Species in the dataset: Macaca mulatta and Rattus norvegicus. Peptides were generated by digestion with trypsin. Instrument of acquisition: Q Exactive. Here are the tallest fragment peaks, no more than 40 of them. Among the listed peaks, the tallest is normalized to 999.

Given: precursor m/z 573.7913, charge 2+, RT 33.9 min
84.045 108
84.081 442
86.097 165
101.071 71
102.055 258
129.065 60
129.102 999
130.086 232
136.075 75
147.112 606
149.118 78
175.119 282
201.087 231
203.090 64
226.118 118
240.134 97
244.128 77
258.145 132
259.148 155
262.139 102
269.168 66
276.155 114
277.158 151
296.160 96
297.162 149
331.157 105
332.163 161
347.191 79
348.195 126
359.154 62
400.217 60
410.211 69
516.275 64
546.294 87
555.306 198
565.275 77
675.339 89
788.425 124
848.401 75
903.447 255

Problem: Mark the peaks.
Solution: 175.119 = y1 +R | 546.294 = y4 +QKD | 675.339 = y5 +E | 788.425 = y6 +L | 903.447 = y7 +D | 516.275 = y8^2 +K | 244.128 = b2 +DK | 359.154 = b3 +D | 226.118 = b2-18 | 331.157 = a3 | 565.275 = precursor-17^2 | 84.045 = immonium E-18 | 84.081 = immonium K-17 | 86.097 = immonium L/I | 101.071 = immonium Q | 102.055 = immonium E

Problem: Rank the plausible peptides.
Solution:
1. DKDLEQKDR (0.99)

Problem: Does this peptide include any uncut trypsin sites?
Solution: 2 missed: after K2 and K7.

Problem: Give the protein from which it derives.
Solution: Microtubule associated protein 1A (MAP1A, F6VXP6, Macaca mulatta), residues 1662 to 1670 (other genes whose proteins hold it: 1).

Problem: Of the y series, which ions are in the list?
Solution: y1, y4, y5, y6, y7 and y8.

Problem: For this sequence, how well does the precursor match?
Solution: The mass error is +0.3 ppm, as the calculated m/z is 573.7911.